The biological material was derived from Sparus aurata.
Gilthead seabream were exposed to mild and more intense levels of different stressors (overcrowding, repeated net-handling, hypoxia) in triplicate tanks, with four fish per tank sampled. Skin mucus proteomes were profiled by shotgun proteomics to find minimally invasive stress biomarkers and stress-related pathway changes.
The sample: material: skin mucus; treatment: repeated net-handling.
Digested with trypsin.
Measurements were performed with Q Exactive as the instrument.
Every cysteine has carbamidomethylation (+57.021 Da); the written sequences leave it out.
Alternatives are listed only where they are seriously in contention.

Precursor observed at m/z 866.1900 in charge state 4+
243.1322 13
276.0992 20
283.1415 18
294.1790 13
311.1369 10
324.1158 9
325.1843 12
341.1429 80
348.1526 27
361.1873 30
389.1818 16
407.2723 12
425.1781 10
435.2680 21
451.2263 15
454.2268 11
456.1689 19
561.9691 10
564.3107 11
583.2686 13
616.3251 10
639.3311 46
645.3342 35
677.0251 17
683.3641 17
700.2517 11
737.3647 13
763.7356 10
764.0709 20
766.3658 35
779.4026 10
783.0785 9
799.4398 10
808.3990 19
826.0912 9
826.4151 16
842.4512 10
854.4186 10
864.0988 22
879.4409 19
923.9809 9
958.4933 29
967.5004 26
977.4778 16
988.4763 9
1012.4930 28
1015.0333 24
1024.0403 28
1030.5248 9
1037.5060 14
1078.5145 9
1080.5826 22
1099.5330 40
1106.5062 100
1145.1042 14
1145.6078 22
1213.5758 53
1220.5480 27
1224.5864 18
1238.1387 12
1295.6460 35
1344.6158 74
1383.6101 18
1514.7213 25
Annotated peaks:
435.2680: b4
842.4512: b15++
561.9691: b15+++
923.9809: b16++ +Y
616.3251: b16+++
967.5004: b17++ +S
645.3342: b17+++
1024.0403: b18++ +L
1080.5826: b19++ +L
1145.1042: b20++ +E
763.7356: b20+++
1238.1387: b22++ +GE
1295.6460: b23++ +D
864.0988: b23+++
977.4778: b26+++ +PQD
854.4186: y8-H2O
958.4933: b17-H2O++
1015.0333: b18-H2O++
407.2723: a4
341.1429: int DPQ
454.2268: int PQDI
456.1689: int DPQD
583.2686: int PQDIE
764.0709: b20+++ isotope
1145.6078: b20++ isotope
Possible peptides: {"LLAHPLQRPFQSHASYSLLEGEDPQDIEATV": "highly likely, 90%"}
Modified residues: none | Monoisotopic mass: 3460.7263 Da | Mass error: +1.3 ppm | Explained intensity: 38% | Cleavages seen: 10 of 30 | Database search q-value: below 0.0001 | Precursor neutral mass: 3460.731 Da | Residues the ladder does not order: L1-H4, P5-S15, G21-E22, P24-D26, I27-V31